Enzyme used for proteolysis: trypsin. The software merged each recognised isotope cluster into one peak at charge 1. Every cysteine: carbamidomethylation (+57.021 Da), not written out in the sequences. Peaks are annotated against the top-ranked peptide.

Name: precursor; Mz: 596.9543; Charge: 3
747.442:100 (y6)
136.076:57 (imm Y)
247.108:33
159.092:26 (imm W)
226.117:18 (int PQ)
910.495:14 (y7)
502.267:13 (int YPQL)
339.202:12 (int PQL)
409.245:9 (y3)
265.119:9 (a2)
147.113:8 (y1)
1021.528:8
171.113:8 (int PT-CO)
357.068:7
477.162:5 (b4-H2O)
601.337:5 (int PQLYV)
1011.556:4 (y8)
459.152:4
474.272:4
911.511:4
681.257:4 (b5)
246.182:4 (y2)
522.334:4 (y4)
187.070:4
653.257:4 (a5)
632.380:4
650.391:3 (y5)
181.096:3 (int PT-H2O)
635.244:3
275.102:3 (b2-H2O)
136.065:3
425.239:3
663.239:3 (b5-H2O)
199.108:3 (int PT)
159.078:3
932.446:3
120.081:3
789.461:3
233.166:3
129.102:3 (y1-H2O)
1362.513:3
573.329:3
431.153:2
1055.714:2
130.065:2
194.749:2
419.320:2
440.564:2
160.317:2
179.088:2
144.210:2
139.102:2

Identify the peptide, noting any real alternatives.
EYSDWPTYPQLYVK
Chance of being right: 0.99

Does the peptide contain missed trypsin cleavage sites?
It has none.